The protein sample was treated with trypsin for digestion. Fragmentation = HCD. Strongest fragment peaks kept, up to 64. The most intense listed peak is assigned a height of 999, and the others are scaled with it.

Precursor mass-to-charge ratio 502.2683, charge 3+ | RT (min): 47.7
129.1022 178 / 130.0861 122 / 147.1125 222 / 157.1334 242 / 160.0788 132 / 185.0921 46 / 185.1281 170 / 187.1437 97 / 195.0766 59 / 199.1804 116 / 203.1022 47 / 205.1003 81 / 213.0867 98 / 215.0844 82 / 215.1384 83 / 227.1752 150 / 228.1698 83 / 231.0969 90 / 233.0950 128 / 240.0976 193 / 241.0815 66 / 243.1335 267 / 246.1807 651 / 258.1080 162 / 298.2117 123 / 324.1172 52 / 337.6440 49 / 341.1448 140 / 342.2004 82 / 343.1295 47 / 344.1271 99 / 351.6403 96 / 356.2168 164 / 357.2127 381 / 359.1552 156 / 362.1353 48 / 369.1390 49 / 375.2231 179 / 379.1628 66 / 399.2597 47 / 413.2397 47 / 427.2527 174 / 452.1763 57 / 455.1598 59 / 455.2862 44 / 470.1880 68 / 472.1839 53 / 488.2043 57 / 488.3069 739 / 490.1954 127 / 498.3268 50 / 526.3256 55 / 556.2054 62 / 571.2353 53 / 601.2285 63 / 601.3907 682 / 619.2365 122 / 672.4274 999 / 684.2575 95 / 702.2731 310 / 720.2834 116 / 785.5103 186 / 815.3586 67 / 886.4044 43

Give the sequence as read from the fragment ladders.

With a charge of 3+, the precursor at m/z 502.2683 amounts to 1503.783 Da as a neutral molecule.

We read the y series from the C-terminus, starting from water plus a proton (19.018):
y1 147.1125: +128.0947 = K
y2 246.1807: +99.0682 = V
y3 375.2231: +129.0424 = E
y4 488.3069: +113.0838 = L/I
y5 601.3907: +113.0838 = L/I
y6 672.4274: +71.0367 = A
y7 785.5103: +113.0829 = L/I
Step from the final y ion to the whole peptide (MH+): 719.28 = residues not identified by this step

b-ion series, N-terminus onward, starting at 1.007 (a proton):
b2 233.0950: +232.0877 = perhaps M + T (order unknown)
b3 362.1353: +129.0403 = E
b4 490.1954: +128.0601 = Q
b5 619.2365: +129.0411 = E
b6 720.2834: +101.0469 = T

Together the steps give [232.0877 Da]EQETLALLEVK, with each open stretch written as its mass. L is written for L/I.

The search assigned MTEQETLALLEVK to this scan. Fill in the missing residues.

232.0877 Da is MT, whose residues add up to 232.088.
The peptide's calculated mass is 1503.785 Da.

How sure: almost certain, 99%
Peak assignments: y6 = 672.43, y4 = 488.31, y5 = 601.39, y2 = 246.18, y3-H2O = 357.21, b6-H2O = 702.27, internal LE = 243.13, internal LA-CO = 157.13, y1 = 147.11, internal EQ-H2O = 240.10, y7 = 785.51, y3 = 375.22, y1-H2O = 129.10, internal ALLE = 427.25, internal LA = 185.13, internal LLE = 356.22, internal EQ = 258.11, internal TEQ = 359.16, internal LL = 227.18, internal TEQ-H2O = 341.14, b2 = 233.10, b4 = 490.20, internal LAL = 298.21, y1-NH3 = 130.09, b5 = 619.24, internal LL-CO = 199.18, b6 = 720.28, b3-H2O = 344.13, internal TE-H2O = 213.09, internal TL-CO = 187.14, internal TE = 231.10, internal TL = 215.14, y2-H2O = 228.17, internal LEV = 342.20, b2-H2O = 215.08, a2 = 205.10, b7-H2O = 815.36, b5-H2O = 601.23, b4-H2O = 472.18, b3 = 362.14, internal TE-CO = 203.10, internal TLAL = 399.26, internal LLEV = 455.29